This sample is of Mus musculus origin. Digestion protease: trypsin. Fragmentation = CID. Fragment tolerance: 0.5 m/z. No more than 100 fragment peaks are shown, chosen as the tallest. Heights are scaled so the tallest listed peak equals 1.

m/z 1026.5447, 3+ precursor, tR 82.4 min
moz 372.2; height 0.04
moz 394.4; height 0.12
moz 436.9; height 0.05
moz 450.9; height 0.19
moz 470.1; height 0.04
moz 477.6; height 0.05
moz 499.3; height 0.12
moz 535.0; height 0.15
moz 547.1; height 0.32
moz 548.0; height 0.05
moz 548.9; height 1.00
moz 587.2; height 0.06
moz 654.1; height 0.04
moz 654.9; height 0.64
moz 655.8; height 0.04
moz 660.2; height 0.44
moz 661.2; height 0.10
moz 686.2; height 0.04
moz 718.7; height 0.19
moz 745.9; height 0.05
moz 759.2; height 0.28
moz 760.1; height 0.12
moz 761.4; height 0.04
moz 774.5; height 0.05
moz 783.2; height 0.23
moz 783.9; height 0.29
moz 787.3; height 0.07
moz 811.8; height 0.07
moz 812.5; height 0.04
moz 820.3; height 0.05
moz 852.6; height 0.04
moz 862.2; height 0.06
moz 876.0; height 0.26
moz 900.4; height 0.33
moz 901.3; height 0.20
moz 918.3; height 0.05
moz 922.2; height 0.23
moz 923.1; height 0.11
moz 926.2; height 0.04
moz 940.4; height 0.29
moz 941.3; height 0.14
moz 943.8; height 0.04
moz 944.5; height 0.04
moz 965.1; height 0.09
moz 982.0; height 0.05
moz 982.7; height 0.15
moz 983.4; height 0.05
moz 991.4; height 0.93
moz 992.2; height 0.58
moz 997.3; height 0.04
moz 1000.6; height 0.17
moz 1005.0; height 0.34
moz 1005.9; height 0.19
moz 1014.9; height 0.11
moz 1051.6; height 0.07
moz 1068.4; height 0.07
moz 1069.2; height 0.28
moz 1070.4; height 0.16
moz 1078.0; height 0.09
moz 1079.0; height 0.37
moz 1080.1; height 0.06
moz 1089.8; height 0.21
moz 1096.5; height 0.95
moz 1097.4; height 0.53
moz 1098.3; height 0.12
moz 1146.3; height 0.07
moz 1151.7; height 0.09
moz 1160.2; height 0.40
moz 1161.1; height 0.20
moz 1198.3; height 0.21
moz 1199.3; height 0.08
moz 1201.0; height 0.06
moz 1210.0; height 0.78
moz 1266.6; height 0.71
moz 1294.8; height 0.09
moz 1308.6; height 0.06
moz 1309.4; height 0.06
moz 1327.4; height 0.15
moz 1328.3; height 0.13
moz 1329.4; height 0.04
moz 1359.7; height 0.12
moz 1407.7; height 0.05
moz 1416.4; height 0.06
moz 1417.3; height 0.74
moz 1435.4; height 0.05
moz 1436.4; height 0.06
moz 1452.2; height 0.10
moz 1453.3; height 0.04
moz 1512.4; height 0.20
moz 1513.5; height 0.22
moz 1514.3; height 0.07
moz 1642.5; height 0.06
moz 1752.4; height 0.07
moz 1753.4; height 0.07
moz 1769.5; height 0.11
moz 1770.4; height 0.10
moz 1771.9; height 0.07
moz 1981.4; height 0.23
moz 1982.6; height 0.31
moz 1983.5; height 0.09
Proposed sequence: [TMT6plex]-K[TMT6plex]VTLPVPDQEGQEEFYVLGEDAR
Posterior probability: 0.99
Chemical formula: C132[13C]8H219N31[15N]2O44
Calculated monoisotopic mass: 3076.6123 Da
Error: -0.0 ppm
Share of listed intensity explained: 74%
From protein: UBX domain-containing protein 6 (Ubxn6, Q99PL6)
Position in protein: 225-247
Taxon: Mus musculus
Measured neutral mass: 3076.612 Da
Order taken from the database: P7-D8
Labelled peaks: 394.4 b3(2+) | 450.9 b4(2+) | 499.3 b5(2+) | 535.0 y9(2+) | 547.1 y5 | 548.0 y5 13C | 548.9 b6(2+) | 587.2 b1 | 654.9 b8(2+) | 660.2 y6 | 661.2 y6 13C | 686.2 b2 | 718.7 b9(2+) | 759.2 y7 | 760.1 y7 13C | 783.2 b10(2+) | 787.3 b3 | 811.8 b11(2+) | 876.0 b12(2+) | 900.4 b4 | 901.3 b4 13C | 922.2 y8 | 923.1 y8 13C | 940.4 b13(2+) | 982.7 y17-17(2+) or y17-18(2+) | 991.4 y17(2+) | 997.3 b5 | 1005.0 b14(2+) | 1069.2 y9 | 1070.4 y9 13C | 1079.0 b15(2+) | 1089.8 y19(2+) | 1096.5 b6 | 1097.4 b6 13C | 1160.2 b16(2+) | 1198.3 y10 | 1199.3 y10 13C | 1210.0 b17(2+) | 1266.6 b18(2+) | 1294.8 b19(2+) | 1308.6 b8 | 1327.4 y11 | 1328.3 y11 13C | 1359.7 b20(2+) | 1416.4 b21(2+) | 1452.2 b22(2+) | 1512.4 y13 | 1513.5 y13 13C | 1769.5 y15 | 1770.4 y15 13C | 1981.4 y17 | 1982.6 y17 13C